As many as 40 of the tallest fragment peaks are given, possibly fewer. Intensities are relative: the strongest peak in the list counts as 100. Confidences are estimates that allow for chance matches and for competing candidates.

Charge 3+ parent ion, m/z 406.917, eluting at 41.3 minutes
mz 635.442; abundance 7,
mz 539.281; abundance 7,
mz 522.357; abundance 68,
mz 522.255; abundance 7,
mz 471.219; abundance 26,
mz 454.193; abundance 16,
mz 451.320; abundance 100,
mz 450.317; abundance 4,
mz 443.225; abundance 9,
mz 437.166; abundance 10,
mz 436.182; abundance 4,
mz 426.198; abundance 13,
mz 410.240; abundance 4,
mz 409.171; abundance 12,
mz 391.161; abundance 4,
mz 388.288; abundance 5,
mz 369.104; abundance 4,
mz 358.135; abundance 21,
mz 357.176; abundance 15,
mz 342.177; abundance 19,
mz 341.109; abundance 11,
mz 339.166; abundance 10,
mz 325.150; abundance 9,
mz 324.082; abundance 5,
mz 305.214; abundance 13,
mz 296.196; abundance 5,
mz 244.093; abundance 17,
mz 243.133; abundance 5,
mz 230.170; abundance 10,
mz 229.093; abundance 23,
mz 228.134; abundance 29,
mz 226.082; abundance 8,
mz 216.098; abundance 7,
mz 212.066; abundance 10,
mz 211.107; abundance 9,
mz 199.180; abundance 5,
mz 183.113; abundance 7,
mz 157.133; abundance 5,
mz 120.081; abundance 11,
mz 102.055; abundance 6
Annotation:
| m/z | ion |
|---|---|
| 451.320 | y1 +K(tmtpro) |
| 522.357 | y2 +A |
| 635.442 | y3 +L |
| 228.134 | b2 +LN |
| 342.177 | b3 +N |
| 471.219 | b4 +E |
| 211.107 | b2-NH3 |
| 325.150 | b3-NH3 |
| 454.193 | b4-NH3 |
| 443.225 | a4 |
| 216.098 | int NE-CO |
| 226.082 | int NE-H2O |
| 229.093 | int NN |
| 243.133 | int EL |
| 244.093 | int NE |
| 339.166 | int NEL-H2O |
| 357.176 | int NEL |
| 358.135 | int NNE |
| 102.055 | immonium E |
| 305.214 | whole tag |
Leading candidate: LNNELLAK(tmtpro) (prob. 99%)
PTMs: a TMTpro tag on K8
Elemental formula: C48[13C]7H96N12[15N]2O16
Calculated monoisotopic mass: 1217.7304 Da
Share of listed intensity explained: 74%
Bond coverage: 6 of 7
Protein: Alpha-1-antiproteinase (SERPINA1, P34955)
Residues: 289-296
Order not shown by the fragments: L1-N2

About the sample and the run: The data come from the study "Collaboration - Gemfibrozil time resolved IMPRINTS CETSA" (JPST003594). Sample organism: Homo sapiens. The sample: strain: PC3; fraction: 7. The protein sample was treated with trypsin for digestion. The mass spectrometer used was Q Exactive, with HCD as the fragmentation method.